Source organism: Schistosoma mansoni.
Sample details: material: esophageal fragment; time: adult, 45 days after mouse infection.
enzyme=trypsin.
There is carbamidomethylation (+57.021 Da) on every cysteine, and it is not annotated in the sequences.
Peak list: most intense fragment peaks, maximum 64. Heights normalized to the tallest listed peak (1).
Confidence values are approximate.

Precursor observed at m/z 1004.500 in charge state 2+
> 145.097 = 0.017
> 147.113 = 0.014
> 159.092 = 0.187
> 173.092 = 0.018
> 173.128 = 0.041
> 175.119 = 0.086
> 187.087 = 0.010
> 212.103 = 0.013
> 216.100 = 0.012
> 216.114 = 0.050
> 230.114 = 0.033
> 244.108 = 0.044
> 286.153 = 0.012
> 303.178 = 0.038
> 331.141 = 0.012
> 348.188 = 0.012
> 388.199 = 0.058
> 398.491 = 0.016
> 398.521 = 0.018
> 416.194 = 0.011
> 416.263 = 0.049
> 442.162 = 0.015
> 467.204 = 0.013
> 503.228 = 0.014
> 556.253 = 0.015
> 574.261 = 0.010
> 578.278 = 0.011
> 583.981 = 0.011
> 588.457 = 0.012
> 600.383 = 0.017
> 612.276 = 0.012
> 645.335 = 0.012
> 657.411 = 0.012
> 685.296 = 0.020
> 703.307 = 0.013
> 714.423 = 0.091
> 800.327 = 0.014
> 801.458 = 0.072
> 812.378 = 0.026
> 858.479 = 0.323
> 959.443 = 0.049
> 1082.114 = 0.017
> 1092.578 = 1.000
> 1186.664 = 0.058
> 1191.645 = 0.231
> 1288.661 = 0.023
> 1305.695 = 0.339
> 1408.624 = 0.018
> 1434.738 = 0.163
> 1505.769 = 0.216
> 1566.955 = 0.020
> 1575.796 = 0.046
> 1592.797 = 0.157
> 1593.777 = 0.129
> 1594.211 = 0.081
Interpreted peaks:
175.119 y1
303.178 y2
416.263 y3
600.383 y5
657.411 y6
714.423 y7
801.458 y8
858.479 y9
1092.578 y11
1191.645 y12
1305.695 y13
1434.738 y14
1505.769 y15
1592.797 y16
173.092 b2
230.114 b3
416.194 b4
503.228 b5
574.261 b6
703.307 b7
1408.624 b15
286.153 y2-17
1288.661 y13-17
1575.796 y16-17
212.103 b3-18
556.253 b6-18
685.296 b7-18
800.327 b8-17
145.097 a2
388.199 a4
216.114 internal-GW-28
244.108 internal-GW
331.141 internal-GWS
159.092 W immonium
Possible sequences:
#1 TAGWSAENVSFGSGGALLQR (99%)
Chemical formula: C87H134N26O29 | Monoisotopic mass: 2006.9810 Da | Share of listed intensity explained: 85% | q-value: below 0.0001 | Observed mass: 2006.985 Da